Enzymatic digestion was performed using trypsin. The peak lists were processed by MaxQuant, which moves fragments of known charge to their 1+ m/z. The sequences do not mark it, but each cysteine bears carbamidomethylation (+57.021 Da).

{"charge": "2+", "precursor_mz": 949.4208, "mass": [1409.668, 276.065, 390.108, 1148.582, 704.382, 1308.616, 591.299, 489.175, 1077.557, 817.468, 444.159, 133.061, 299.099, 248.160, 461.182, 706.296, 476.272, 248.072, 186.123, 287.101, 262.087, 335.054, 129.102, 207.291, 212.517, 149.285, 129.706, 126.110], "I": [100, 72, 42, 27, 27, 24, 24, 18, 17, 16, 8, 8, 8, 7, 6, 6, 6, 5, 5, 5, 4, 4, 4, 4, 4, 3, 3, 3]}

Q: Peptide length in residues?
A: Residues: 16.

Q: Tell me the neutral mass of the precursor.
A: A neutral mass of 1896.827 Da follows from (m/z − 1.00728) × 2.

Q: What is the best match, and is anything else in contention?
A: DCNVTCAEMLLDDITK, 99%

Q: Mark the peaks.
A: 248.160 = y2; 476.272 = y4; 591.299 = y5; 704.382 = y6; 817.468 = y7; 1077.557 = y9; 1148.582 = y10; 1308.616 = y11; 1409.668 = y12; 276.065 = b2; 390.108 = b3; 489.175 = b4; 129.102 = y1-H2O; 248.072 = a2; 461.182 = a4; 262.087 = int(TC)

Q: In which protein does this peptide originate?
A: Lysozyme (P50718, Trichoplusia ni), residues 92 to 107 (shared; other genes: 1).

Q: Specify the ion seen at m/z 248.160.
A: The m/z 248.160 peak is y2, meaning the last 2 residues (TK), charge 1+.

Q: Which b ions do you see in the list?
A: b2, b3 and b4.

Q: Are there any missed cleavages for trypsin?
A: Zero missed sites.